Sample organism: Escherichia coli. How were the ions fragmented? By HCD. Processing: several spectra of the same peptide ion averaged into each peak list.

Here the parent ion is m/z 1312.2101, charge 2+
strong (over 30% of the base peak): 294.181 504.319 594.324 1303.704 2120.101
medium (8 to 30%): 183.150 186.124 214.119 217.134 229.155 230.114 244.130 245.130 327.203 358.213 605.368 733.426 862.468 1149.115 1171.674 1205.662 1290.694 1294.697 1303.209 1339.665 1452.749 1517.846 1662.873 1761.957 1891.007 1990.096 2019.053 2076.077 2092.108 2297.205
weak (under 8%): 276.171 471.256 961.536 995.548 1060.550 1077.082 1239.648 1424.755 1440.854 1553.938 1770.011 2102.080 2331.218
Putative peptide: NVLGSYGYSEIRLPIVEQTPLFK
Confidence: 99%
Monoisotopic mass: 2622.4057 Da; Matched intensity: 72%; Backbone bonds with an ion: 15 of 22; From protein: Histidine--tRNA ligase (hisS, P60906); Residues: 31-53; Taxon: Escherichia coli; Stretches of unproven order: N1-V2, G4-S5, G7-Y8, S9-E10, P14-I15, P20-L21, F22-K23
Peak annotations:
m/z 186.124: a2
m/z 214.119: b2
m/z 230.114: int. QT
m/z 276.171: y2-H2O
m/z 294.181: y2
m/z 327.203: b3
m/z 358.213: int. PLF
m/z 471.256: b5
m/z 504.319: y4
m/z 605.368: y5
m/z 733.426: y6
m/z 862.468: y7
m/z 961.536: y8
m/z 995.548: y17^2
m/z 1060.550: b19^2
m/z 1077.082: y18^2
m/z 1149.115: y20^2
m/z 1171.674: y10
m/z 1205.662: y21^2
m/z 1303.209: p-H2O^2
m/z 1303.704: p-NH3^2
m/z 1339.665: b12
m/z 1424.755: a13
m/z 1440.854: y12
m/z 1452.749: b13
m/z 1553.938: y13
m/z 1662.873: b15
m/z 1761.957: b16
m/z 1770.011: y15
m/z 1891.007: b17
m/z 1990.096: y17
m/z 2019.053: b18
m/z 2092.108: a19
m/z 2102.080: b19-H2O
m/z 2120.101: b19
m/z 2297.205: y20